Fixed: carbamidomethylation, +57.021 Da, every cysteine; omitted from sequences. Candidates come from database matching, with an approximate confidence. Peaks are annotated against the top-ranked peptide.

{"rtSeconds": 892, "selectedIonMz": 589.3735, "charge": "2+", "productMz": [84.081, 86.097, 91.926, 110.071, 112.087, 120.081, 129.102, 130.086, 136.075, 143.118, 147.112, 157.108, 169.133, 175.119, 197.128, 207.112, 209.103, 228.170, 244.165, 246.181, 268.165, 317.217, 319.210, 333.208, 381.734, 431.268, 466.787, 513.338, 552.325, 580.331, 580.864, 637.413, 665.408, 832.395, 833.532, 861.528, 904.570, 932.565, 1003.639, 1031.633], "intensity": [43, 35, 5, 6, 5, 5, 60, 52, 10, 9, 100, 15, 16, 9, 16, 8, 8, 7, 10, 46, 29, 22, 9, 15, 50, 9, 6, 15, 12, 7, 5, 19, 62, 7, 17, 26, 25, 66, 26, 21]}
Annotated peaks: 147.112 -> y1, 246.181 -> y2, 317.217 -> y3, 513.338 -> y5, 552.325 -> b5, 665.408 -> b6, 333.208 -> b6(2+), 381.734 -> b7(2+), 861.528 -> b8, 431.268 -> b8(2+), 932.565 -> b9, 466.787 -> b9(2+), 1031.633 -> b10, 129.102 -> y1-H2O, 130.086 -> y1-NH3, 228.170 -> y2-H2O, 637.413 -> a6, 833.532 -> a8, 904.570 -> a9, 1003.639 -> a10, 580.864 -> p-NH3(2+), 169.133 -> internal PV-CO, 197.128 -> internal PV, 268.165 -> internal GIP, 84.081 -> K-NH3 immonium, 86.097 -> L/I immonium, 112.087 -> R-NH3 immonium
Rank 1: RPLQGIPVAVK
Certainty: 99%
Mods: none; Elemental formula: C54H96N16O13; Precursor error: -1.6 ppm; Matched intensity: 88%; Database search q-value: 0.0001; Protein match: Glutamyl-tRNA(Gln) amidotransferase subunit A (gatA, B5Y6V0)

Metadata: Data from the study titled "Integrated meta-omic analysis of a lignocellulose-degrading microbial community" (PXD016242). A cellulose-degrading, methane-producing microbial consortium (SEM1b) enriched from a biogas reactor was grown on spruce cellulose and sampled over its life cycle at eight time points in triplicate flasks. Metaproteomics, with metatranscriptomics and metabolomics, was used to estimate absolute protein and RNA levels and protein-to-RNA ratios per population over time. Sample details: organism: SEM1b microbial consortium (Ruminiclostridium thermocellum, Coprothermobacter proteolyticus, Methanothermobacter thermautotrophicus and others); material: cells from culture; medium: spruce cellulose medium; time: 18 h. Proteolysis: trypsin. Acquired on Q Exactive with HCD.